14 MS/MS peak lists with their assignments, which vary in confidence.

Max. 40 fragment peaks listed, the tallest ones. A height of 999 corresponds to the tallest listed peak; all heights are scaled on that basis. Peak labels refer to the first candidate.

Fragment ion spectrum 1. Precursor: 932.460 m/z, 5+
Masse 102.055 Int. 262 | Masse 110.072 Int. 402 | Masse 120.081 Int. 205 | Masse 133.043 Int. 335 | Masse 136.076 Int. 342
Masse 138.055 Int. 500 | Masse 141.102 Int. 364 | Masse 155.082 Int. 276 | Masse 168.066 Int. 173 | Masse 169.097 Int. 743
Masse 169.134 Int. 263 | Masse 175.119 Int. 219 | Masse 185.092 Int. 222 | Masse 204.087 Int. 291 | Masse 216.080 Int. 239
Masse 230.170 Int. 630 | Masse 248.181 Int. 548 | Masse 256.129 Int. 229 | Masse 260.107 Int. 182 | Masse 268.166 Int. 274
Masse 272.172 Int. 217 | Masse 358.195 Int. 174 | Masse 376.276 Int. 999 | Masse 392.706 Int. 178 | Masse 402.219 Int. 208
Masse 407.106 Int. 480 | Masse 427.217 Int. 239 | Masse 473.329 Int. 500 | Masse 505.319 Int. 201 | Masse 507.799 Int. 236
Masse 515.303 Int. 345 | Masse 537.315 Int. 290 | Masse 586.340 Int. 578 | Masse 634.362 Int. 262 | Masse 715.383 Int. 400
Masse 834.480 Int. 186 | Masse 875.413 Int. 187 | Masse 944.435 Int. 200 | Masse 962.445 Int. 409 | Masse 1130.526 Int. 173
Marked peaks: none
Peptide: no peptide assigned
Neutral mass: 4657.264 Da

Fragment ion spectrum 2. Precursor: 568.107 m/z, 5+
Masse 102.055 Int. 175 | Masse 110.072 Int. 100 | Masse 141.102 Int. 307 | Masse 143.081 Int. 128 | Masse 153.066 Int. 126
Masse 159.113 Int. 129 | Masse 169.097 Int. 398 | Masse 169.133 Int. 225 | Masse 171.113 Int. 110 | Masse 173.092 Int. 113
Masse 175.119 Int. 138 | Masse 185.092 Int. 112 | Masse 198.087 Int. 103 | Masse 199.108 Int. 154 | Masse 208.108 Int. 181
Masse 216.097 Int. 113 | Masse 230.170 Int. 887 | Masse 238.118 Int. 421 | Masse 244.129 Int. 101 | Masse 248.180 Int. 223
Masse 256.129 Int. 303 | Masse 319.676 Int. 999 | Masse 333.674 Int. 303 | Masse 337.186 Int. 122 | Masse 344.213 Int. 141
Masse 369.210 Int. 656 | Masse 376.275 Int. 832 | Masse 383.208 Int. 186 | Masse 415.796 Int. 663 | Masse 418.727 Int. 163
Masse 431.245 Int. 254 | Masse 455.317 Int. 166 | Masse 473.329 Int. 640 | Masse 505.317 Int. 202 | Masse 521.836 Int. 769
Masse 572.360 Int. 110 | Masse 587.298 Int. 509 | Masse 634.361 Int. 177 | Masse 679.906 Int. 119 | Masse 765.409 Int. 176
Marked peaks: none
Peptide: unidentified
Neutral mass: 2835.499 Da

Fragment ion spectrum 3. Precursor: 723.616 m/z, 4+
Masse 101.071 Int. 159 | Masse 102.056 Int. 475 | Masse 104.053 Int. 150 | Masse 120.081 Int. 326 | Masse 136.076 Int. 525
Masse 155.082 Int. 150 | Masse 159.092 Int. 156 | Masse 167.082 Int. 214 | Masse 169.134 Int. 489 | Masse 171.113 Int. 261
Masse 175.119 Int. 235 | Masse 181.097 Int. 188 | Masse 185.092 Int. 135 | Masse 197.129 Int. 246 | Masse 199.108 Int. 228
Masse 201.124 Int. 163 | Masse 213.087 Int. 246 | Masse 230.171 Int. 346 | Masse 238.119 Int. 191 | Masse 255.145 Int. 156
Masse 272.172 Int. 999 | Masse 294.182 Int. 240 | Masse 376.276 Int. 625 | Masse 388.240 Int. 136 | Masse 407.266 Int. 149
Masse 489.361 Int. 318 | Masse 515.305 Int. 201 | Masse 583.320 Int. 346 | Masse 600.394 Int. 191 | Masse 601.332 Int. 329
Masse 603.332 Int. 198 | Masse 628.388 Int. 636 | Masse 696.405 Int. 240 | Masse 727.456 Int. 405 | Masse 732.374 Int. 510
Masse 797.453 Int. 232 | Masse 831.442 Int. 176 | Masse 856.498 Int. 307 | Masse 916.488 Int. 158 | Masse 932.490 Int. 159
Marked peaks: none
Peptide: no confident match
Neutral mass: 2890.435 Da

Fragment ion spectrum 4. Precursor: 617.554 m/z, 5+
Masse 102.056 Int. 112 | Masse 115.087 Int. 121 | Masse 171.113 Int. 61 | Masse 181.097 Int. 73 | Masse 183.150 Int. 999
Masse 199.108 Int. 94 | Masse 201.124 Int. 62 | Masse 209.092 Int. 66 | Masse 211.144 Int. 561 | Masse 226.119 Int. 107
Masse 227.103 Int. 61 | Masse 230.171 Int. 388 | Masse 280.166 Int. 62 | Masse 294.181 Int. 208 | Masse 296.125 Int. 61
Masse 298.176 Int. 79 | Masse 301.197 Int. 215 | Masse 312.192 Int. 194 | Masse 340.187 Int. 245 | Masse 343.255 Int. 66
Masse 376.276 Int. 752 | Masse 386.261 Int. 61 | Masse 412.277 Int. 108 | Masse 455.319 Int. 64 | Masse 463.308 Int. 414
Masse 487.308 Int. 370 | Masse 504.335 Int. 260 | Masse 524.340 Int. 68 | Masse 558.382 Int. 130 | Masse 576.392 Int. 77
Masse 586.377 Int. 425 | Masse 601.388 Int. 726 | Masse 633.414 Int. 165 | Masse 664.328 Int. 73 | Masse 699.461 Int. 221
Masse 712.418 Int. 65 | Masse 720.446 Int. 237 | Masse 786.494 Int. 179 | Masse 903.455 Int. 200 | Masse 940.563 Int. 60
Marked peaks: none
Peptide: unassigned
Neutral mass: 3082.734 Da

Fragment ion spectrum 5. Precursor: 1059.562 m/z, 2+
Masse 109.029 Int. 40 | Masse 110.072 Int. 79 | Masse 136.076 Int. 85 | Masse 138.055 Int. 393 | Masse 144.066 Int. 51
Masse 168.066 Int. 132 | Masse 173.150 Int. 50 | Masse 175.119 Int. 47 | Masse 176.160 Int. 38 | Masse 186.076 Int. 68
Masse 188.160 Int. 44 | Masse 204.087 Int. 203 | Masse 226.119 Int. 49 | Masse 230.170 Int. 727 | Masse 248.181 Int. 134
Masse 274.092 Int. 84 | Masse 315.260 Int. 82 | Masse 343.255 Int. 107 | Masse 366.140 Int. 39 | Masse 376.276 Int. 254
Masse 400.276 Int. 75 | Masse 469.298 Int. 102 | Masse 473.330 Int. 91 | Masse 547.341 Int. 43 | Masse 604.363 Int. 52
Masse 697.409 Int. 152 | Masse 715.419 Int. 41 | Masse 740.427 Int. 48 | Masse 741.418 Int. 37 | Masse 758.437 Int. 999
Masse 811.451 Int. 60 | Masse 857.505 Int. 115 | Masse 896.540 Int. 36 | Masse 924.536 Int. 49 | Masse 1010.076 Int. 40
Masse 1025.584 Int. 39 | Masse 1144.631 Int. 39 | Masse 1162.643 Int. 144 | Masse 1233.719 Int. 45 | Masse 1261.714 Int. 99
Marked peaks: none
Peptide: unknown
Neutral mass: 2117.109 Da

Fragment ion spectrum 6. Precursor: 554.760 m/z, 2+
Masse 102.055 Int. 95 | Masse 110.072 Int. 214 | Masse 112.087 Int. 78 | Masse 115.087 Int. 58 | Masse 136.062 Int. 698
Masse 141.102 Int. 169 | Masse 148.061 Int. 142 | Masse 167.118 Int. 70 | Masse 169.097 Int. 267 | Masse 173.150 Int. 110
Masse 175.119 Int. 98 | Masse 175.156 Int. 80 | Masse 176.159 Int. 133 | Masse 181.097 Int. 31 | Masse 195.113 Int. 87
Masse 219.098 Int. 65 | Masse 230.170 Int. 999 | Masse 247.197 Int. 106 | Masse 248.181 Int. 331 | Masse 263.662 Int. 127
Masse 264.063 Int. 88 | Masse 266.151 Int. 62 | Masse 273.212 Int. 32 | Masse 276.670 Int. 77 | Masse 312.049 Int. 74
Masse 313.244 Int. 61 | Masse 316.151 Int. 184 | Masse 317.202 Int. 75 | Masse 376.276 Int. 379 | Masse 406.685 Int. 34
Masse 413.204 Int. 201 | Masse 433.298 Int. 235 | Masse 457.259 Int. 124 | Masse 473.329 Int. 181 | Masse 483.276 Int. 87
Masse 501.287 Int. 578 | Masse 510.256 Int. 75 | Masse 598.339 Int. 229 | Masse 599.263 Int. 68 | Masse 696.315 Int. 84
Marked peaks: 148.061 -> y1; 219.098 -> y2; 316.151 -> y3; 413.204 -> y4; 510.256 -> y5; 317.202 -> b1; 599.263 -> b3; 696.315 -> b4; 501.287 -> b3-98; 598.339 -> b4-98; 266.151 -> internal PPA; 102.055 -> immonium E; 230.170 -> whole tag
Peptide: [+229.1629]-STT[+79.9663]PPPAE
Chance of being right: 0.70
Alternatives: [+229.1629]-ST[+79.9663]TPPPAE, probability 0.25
Neutral mass: 1107.505 Da

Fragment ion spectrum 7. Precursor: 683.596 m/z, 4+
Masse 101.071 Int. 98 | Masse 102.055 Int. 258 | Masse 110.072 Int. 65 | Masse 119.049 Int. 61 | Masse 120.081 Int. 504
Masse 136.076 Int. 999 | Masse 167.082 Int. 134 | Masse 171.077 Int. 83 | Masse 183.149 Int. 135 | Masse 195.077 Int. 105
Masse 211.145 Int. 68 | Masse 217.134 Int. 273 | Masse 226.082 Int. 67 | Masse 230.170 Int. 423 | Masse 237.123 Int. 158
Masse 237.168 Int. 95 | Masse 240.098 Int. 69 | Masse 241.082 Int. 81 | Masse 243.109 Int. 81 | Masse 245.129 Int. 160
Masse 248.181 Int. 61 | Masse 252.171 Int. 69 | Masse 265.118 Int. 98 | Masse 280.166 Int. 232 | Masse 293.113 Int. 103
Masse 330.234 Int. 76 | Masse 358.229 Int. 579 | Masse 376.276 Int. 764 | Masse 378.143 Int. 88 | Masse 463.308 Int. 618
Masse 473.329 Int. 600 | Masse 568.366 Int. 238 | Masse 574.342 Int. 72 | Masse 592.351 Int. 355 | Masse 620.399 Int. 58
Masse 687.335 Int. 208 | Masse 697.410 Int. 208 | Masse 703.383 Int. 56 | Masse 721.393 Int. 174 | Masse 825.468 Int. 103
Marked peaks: none
Peptide: no confident match
Neutral mass: 2730.355 Da

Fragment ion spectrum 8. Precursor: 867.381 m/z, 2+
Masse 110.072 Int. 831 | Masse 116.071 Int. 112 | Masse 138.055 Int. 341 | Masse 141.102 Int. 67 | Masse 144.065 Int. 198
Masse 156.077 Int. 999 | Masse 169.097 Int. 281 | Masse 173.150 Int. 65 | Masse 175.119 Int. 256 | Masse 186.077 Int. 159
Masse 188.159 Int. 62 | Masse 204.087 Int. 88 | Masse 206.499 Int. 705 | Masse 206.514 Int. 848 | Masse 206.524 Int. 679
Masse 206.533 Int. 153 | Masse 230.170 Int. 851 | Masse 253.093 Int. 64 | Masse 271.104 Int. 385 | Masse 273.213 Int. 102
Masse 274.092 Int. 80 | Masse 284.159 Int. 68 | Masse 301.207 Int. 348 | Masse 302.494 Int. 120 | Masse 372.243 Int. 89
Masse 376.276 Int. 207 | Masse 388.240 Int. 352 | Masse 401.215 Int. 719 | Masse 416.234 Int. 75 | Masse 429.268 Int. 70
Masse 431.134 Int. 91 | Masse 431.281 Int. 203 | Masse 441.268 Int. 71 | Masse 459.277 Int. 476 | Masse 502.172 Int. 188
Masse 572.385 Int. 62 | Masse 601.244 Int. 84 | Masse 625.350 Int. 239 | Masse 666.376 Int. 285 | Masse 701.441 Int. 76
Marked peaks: 156.077 -> y1; 271.104 -> y2; 431.134 -> y3; 502.172 -> y4; 601.244 -> y5; 301.207 -> b1; 388.240 -> b2; 459.277 -> b3; 253.093 -> y2-18; 441.268 -> b3-18; 625.350 -> b5-98; 273.213 -> a1; 431.281 -> a3; 110.072 -> immonium H; 230.170 -> whole tag
Peptide: [+229.1629]-ASAPS[+79.9663]PNAQVAC[+57.0215]DH
Chance of being right: 0.99
Molecular formula: C65[13C]4H110N20[15N]O27PS | Backbone bonds with an ion: 8 of 13 | Neutral mass: 1732.747 Da

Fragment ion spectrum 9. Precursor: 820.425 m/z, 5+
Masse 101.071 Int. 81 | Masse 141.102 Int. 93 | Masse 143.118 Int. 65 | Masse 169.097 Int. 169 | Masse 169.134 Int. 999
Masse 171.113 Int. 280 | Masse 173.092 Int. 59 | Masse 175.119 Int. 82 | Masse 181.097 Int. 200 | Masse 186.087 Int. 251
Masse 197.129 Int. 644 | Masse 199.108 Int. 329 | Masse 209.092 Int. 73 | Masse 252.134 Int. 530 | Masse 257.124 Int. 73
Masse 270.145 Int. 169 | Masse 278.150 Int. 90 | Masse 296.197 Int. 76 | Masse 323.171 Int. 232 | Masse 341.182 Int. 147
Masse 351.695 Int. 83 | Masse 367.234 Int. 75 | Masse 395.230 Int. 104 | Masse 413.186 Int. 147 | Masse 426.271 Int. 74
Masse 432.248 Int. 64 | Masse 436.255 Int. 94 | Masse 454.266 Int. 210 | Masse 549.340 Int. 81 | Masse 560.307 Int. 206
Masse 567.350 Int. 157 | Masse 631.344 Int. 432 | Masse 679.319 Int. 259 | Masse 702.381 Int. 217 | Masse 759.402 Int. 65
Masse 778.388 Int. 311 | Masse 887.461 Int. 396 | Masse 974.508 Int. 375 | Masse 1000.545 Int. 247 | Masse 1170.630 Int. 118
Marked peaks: none
Peptide: unassigned
Neutral mass: 4097.089 Da

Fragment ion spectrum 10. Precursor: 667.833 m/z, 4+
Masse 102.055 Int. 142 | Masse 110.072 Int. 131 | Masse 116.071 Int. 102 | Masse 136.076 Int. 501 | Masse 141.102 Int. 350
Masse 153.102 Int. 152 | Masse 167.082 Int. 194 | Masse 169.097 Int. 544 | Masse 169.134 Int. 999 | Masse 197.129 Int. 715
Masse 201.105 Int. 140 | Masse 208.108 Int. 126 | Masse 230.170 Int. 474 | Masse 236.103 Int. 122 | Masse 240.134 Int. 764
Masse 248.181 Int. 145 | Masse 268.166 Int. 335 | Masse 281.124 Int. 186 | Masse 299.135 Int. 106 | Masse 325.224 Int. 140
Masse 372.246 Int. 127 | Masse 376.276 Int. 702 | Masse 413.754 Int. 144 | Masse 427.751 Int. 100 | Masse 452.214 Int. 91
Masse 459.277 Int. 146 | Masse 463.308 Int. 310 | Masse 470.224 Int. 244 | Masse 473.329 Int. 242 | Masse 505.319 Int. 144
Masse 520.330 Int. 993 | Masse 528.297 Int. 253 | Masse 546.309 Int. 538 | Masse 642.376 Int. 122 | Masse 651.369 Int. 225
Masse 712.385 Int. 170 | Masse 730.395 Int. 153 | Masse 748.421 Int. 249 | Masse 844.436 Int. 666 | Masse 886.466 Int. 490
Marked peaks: none
Peptide: unknown
Neutral mass: 2667.303 Da

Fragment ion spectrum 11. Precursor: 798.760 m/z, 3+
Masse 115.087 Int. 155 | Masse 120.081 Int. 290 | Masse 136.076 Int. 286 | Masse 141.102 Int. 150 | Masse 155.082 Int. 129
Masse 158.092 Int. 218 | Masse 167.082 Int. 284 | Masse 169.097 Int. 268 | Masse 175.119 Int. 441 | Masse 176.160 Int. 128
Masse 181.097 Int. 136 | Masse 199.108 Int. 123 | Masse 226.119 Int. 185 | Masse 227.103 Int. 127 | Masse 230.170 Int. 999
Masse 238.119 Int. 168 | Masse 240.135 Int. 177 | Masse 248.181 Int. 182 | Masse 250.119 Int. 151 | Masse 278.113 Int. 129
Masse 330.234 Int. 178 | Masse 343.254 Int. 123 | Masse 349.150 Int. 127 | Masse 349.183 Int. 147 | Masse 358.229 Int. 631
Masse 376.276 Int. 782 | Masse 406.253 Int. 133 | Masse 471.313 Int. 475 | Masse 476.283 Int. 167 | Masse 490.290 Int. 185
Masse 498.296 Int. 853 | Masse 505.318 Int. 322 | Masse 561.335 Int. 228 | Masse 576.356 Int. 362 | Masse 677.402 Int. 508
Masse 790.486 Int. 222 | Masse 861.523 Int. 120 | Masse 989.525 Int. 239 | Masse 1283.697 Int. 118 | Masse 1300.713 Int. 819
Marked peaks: none
Peptide: unidentified
Neutral mass: 2393.258 Da

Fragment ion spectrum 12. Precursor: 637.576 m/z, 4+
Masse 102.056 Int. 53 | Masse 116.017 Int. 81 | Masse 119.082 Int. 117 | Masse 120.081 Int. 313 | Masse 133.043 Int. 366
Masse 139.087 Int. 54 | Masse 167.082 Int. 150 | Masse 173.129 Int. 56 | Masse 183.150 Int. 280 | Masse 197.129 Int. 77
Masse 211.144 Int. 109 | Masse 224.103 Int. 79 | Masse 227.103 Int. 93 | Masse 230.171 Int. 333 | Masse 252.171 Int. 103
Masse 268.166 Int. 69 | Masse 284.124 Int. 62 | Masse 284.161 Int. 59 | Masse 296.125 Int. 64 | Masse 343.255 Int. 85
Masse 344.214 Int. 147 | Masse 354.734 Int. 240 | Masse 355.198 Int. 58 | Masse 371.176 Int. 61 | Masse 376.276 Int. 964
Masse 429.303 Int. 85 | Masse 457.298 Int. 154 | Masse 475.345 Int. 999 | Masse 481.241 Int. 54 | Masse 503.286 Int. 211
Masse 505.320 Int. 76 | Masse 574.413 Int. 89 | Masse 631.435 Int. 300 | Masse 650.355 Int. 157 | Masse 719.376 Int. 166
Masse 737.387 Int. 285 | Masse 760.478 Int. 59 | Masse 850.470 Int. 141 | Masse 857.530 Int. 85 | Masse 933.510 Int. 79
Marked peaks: none
Peptide: unknown
Neutral mass: 2546.275 Da

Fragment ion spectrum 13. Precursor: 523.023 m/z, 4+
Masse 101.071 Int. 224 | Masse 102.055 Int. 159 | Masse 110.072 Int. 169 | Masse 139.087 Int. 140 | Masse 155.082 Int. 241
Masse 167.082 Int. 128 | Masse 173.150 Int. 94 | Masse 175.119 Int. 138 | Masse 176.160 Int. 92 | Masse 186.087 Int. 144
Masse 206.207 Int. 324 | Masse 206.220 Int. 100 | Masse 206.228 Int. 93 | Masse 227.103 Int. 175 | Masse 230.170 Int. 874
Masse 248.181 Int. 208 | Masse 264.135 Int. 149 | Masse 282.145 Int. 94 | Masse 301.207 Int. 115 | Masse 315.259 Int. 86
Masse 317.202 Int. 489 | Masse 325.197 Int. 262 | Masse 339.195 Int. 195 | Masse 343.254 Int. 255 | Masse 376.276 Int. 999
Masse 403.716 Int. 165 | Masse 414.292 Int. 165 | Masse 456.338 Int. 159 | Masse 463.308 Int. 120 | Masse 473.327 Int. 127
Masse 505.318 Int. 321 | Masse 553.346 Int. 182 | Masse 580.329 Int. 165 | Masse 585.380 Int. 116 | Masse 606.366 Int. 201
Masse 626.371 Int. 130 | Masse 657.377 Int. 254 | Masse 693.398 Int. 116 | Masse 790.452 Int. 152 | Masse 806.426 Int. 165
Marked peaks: 376.276 -> y1; 505.318 -> y2; 606.366 -> y3; 693.398 -> y4; 790.452 -> y5; 317.202 -> b1; 580.329 -> b4-98; 806.426 -> b6-98; 264.135 -> internal PPS-18; 282.145 -> internal PPS; 101.071 -> immonium Q; 102.055 -> immonium E; 230.170 -> whole tag
Peptide: [+229.1629]-SPPS[+79.9663]PELQGPPSTEK[+229.1629]
Chance of being right: 0.98
Molecular formula: C83[13C]8H148N19[15N]2O32P | Backbone bonds with an ion: 6 of 14 | Neutral mass: 2088.063 Da

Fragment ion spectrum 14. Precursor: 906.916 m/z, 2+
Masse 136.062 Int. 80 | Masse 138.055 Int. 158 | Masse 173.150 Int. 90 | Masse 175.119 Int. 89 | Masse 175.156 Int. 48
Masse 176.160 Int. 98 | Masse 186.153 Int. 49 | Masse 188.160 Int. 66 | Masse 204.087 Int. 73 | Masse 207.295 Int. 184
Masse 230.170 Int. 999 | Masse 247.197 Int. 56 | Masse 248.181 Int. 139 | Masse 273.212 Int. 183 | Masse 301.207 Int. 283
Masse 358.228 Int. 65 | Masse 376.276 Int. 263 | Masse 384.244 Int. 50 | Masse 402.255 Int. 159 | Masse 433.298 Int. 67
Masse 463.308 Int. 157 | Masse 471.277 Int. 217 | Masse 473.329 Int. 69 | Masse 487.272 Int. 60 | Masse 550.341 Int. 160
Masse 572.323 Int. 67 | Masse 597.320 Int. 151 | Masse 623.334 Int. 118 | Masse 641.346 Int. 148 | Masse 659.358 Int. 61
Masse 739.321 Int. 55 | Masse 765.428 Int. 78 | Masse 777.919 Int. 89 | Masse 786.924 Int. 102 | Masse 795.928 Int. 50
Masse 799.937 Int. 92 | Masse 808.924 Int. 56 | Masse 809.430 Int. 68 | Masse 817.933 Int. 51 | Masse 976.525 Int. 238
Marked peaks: 376.276 -> y1; 463.308 -> y2; 550.341 -> y3; 765.428 -> y5; 976.525 -> y7; 301.207 -> b1; 402.255 -> b2; 384.244 -> b2-18; 471.277 -> b3-98; 572.323 -> b4-98; 739.321 -> b5-98; 273.212 -> a1; 230.170 -> whole tag
Peptide: [+229.1629]-ATS[+79.9663]TS[+79.9663]PNSQSSK[+229.1629]
Chance of being right: 0.75
Alternatives: [+229.1629]-ATST[+79.9663]S[+79.9663]PNSQSSK[+229.1629], probability 0.20
Neutral mass: 1811.817 Da

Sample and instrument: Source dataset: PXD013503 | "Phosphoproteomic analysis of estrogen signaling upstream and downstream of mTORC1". The sample was taken from Homo sapiens. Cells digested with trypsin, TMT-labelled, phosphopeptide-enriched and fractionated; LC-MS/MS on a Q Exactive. For these measurements the instrument was Q Exactive.